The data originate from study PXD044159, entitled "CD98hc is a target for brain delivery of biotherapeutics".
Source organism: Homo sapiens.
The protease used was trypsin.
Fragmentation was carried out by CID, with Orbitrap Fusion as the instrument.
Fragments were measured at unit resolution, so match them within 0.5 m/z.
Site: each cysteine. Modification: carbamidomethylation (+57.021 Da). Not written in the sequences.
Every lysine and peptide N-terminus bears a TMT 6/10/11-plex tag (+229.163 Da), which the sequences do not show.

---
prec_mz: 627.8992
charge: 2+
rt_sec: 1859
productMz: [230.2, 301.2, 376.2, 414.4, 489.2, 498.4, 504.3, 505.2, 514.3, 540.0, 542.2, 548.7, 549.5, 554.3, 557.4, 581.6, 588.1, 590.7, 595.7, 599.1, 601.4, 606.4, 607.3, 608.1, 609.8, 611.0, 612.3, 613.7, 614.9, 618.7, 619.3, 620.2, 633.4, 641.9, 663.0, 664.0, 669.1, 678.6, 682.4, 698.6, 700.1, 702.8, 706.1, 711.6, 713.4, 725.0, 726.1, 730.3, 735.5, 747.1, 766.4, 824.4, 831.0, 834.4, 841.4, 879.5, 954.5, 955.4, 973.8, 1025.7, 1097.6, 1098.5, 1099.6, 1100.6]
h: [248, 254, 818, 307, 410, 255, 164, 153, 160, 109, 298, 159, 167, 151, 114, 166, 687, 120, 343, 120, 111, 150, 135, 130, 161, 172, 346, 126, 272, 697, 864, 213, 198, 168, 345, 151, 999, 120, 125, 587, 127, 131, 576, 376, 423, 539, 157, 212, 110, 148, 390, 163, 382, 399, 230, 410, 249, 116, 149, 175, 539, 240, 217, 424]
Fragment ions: 619.3: parent-H2O++ | 376.2: y1 | 713.4: y4 | 879.5: b6 | 766.4: b5 | 414.4: b2 | 542.2: b3 | 301.2: b1 | 954.5: y6 | 841.4: y5 | 824.4: y5-NH3 | 514.3: a3 | 955.4: y6 iso1
Top candidate: ALQSHLK, very likely
Mods: only the fixed ones
Elemental formula: C51[13C]8H101N13[15N]2O14
Theoretical neutral mass: 1253.7862 Da
Matched intensity: 26%
Measured neutral mass: 1253.784 Da
Order not shown by the fragments: S4-H5